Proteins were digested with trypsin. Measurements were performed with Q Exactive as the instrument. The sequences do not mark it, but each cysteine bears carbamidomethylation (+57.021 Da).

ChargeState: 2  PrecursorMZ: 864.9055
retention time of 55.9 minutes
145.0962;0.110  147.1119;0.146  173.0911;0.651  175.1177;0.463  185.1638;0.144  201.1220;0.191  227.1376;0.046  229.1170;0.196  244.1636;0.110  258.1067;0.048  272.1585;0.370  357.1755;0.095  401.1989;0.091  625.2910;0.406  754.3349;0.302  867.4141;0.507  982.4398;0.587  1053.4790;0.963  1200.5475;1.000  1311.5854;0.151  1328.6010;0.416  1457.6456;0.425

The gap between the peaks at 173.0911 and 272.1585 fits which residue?
A residue mass of 99.0684, that of valine (V), matches the observed gap of 99.0674.

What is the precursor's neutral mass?
In daltons, 1727.796, from (m/z − 1.00728) × 2.

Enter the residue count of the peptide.
The peptide has 15 residues.

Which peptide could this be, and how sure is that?
TAVEQFADLESAYER (0.99)

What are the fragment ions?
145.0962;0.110[a2]  147.1119;0.146[unknown]  173.0911;0.651[b2]  175.1177;0.463[y1]  185.1638;0.144[unknown]  201.1220;0.191[VE-28 internal]  227.1376;0.046[unknown]  229.1170;0.196[VE internal]  244.1636;0.110[a3]  258.1067;0.048[EQ internal]  272.1585;0.370[b3]  357.1755;0.095[VEQ internal]  401.1989;0.091[b4]  625.2910;0.406[y5]  754.3349;0.302[y6]  867.4141;0.507[y7]  982.4398;0.587[y8]  1053.4790;0.963[y9]  1200.5475;1.000[y10]  1311.5854;0.151[y11-17]  1328.6010;0.416[y11]  1457.6456;0.425[y12]

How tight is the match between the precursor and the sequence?
Error -2.2 ppm vs. calculated m/z 864.9074.

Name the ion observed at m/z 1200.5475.
Peak at m/z 1200.5475, assigned y10: the last 10 residues (FADLESAYER), charge 1+.

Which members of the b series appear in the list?
b2, b3 and b4.

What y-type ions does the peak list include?
y1, y5, y6, y7, y8, y9, y10, y11 and y12.